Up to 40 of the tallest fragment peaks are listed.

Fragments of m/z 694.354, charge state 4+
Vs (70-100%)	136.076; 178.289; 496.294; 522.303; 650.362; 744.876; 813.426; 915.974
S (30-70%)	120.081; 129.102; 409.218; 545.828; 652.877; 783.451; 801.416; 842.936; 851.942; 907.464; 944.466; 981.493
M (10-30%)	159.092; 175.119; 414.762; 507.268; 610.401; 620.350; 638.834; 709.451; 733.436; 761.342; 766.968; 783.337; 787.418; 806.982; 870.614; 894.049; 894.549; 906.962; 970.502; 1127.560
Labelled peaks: 175.119 y(1), 409.218 y(3), 522.303 y(4), 650.362 y(5), 813.426 y(6), 944.466 y(7), 638.834 b(11)++, 744.876 b(13)++, 801.416 b(14)++, 851.942 b(15)++, 915.974 b(16)++, 981.493 b(17)++, 842.936 b(15)-H2O++, 906.962 b(16)-H2O++, 120.081 immonium F, 136.076 immonium Y, 907.464 b(16)-H2O++ M+1
Match: GLEHLLDENRVPDLTQMYQLFSR
P(correct): 99%
Alternatives: none in contention
Modified residues: none; Explained intensity: 55%; Backbone bonds with an ion: 10 of 22; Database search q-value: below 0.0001; Order not fixed by the main ion series: G1-V11, P12-D13, F21-S22

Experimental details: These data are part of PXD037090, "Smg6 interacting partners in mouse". This one is from Mus musculus. Conditions of this sample: material: chromatoid body from testis; genotype: control (Smg6 floxed, Ngn3-Cre negative); extract: DDX4 immunoprecipitation (chromatoid body isolation). The digest was prepared with trypsin. The fragmentation method was HCD, and the measurements were made on LTQ Orbitrap Elite.